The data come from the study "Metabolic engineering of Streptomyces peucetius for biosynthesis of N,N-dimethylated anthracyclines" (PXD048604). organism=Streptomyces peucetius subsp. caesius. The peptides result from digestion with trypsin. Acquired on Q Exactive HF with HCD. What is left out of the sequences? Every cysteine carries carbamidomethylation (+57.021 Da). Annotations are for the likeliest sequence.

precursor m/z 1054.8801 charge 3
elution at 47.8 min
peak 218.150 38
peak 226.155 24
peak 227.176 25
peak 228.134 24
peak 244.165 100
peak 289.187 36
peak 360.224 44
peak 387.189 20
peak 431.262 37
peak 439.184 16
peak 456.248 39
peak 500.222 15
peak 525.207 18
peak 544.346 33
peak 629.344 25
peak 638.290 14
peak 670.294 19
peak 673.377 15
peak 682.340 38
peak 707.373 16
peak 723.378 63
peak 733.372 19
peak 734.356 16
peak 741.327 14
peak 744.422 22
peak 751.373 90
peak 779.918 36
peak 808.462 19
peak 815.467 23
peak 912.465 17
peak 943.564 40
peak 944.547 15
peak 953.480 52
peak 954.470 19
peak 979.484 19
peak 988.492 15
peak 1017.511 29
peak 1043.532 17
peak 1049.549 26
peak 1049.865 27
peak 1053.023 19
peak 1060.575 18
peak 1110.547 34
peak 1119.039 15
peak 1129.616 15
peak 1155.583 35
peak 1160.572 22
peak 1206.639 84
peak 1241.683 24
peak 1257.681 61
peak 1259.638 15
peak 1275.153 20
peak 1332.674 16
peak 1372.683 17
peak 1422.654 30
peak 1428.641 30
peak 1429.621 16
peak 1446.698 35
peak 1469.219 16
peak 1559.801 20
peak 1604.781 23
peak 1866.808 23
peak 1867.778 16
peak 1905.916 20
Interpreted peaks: 218.150 y2 +AK | 289.187 y3 +A | 360.224 y4 +A | 431.262 y5 +A | 544.346 y6 +L | 673.377 y7 +E | 744.422 y8 +A | 815.467 y9 +A | 943.564 y10 +K | 1129.616 y12 +AD | 1257.681 y14 +GA | 629.344 y14++ | 1372.683 y15 +D | 1604.781 y17 +TM | 1206.639 y24++ | 1275.153 y25++ +H | 227.176 b2 +IL | 751.373 b7 | 1060.575 b10 +PLV | 779.918 b14++ | 1905.916 b17 +TMD | 953.480 b17++ | 1017.511 b19++ +GA | 1053.023 b20++ +A | 1110.547 b21++ +D | 979.484 y20-NH3++ | 733.372 b7-H2O | 734.356 b7-NH3 | 1043.532 b10-NH3 | 723.378 a7 | 228.134 internal-VQ | 387.189 internal-LSDA
Candidate peptides:
#1 ILSDANHPLVQRVDTMDGAADKAAELAAAAK 99%
Molecular formula: C134H224N40O46S
Precursor error: +1.4 ppm
Matched intensity: 58%
Protein: Succinate--CoA ligase [ADP-forming] subunit beta (sucC, A0ABY6IA98)
Location: 363-393
Observed mass: 3161.618 Da
Residues the ladder does not order: S3-N6, P8-V10, Q11-D14, T15-M16, G18-A19, A30-K31